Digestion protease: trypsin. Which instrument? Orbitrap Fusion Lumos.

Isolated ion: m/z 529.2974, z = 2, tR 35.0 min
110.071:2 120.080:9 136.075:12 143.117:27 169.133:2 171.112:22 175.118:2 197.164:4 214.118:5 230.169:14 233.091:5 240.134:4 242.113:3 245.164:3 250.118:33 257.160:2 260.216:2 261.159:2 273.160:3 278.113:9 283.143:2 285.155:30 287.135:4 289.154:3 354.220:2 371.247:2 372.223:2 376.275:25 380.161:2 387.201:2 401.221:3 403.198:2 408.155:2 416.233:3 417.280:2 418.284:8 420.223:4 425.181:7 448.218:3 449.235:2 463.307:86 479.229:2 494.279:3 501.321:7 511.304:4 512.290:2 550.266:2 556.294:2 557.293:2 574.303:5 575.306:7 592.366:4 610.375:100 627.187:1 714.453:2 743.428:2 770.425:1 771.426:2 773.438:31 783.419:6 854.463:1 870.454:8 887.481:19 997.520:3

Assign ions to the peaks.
{"y1 +K(+229.16)": 376.275, "y2 +S": 463.307, "y3 +F": 610.375, "y4 +Y": 773.438, "y5 +N": 887.481, "b2 +AV": 171.112, "b3 +N": 285.155, "b4 +Y": 448.218, "y3-H2O": 592.366, "y5-NH3": 870.454, "a2": 143.117, "a3": 257.160, "a4": 420.223, "int. VN": 214.118, "int. NY-CO": 250.118, "int. NY": 278.113, "int. NYF": 425.181, "F immonium": 120.080, "Y immonium": 136.075, "whole tag": 230.169}

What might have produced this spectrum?
AVNYFSK(+229.16) (prob. 0.95)

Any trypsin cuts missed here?
Count: 0.

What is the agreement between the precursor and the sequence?
The calculated value is m/z 529.2976, and the resulting error is -0.4 ppm.

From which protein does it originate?
Clathrin heavy chain (CLTC, A0ABI7Z5T9), residues 1435 to 1441.

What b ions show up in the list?
b2, b3 and b4.